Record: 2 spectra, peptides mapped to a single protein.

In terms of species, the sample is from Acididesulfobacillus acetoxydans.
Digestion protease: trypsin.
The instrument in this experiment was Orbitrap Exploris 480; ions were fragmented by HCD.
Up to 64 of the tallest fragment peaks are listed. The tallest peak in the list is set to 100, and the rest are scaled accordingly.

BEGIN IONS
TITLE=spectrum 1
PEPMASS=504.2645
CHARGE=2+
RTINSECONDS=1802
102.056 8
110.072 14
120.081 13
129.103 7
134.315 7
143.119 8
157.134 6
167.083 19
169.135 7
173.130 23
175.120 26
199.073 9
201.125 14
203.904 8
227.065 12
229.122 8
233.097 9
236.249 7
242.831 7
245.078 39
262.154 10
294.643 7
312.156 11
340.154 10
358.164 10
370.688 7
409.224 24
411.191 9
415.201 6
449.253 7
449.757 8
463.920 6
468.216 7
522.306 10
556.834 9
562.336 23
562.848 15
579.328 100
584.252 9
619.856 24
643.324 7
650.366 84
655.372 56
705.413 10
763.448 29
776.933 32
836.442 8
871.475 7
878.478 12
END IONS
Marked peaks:
a1 102.056
F immonium 120.081
y1 175.120
internal DL-CO 201.125
b2-H2O 227.065
internal DL 229.122
b2 245.078
y2 262.154
b3-H2O 340.154
b3 358.164
y3 409.224
b4-H2O 411.191
b5-H2O 468.216
y4 522.306
y5 579.328
y6 650.366
y7 763.448
y8 878.478
Plausible peptides:
#1 EDLAGLFSR	0.99

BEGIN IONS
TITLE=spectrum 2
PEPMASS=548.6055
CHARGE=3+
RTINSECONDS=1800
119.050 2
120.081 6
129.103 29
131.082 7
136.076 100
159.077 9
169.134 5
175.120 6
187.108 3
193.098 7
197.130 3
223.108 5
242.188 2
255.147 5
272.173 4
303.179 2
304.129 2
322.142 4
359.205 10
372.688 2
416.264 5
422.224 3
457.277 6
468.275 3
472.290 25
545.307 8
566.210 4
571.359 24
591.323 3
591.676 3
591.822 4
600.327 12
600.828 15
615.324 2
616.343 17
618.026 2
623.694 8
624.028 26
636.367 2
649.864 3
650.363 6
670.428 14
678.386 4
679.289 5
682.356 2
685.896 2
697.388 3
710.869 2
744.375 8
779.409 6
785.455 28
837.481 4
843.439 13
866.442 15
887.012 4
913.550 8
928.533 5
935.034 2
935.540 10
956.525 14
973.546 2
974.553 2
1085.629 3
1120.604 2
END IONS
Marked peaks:
F immonium 120.081
Y immonium 136.076
y1 175.120
y2 303.179
a3 322.142
y3 416.264
y4 545.307
b5 566.210
y5 616.343
y6 779.409
y7 866.442
Plausible peptides:
#1 FSDTDLVSYAEIQR	0.99
Likely also present: TGYPVFRDEVLKDVVLSPR [z=4] - b2 159.077, y2 272.173, y3 359.205, y4 472.290, y5 571.359, y6 670.428, y7 785.455, y8 913.550

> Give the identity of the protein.
Sulphite reductase, subunit A (DEACI_4025, A0A8S0WIA2).

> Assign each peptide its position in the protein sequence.
FSDTDLVSYAEIQR (35-48), EDLAGLFSR (172-180).

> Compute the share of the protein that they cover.
Sequence coverage: 23/443 residues, 5%.